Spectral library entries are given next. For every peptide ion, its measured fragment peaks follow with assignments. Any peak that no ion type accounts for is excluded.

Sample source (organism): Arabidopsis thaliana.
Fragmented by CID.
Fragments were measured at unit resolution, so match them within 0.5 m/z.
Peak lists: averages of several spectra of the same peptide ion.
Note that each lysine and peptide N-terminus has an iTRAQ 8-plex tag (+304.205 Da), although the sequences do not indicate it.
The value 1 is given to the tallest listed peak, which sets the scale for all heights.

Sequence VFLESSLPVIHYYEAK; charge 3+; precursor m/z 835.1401
404.26 / 0.443 b1,
451.46 / 0.256 y1,
522.46 / 0.290 y2,
712.63 / 0.214 y9++,
764.19 / 1.000 b11++,
814.66 / 0.746 y4,
927.24 / 0.368 b13++,
977.66 / 0.859 y5,
978.59 / 0.204 y5 isotope,
991.59 / 0.386 b14++,
1050.83 / 0.574 y15++,
1080.69 / 0.206 b7,
1114.66 / 0.420 y6,
1276.82 / 0.274 b9
ID confidence: 99%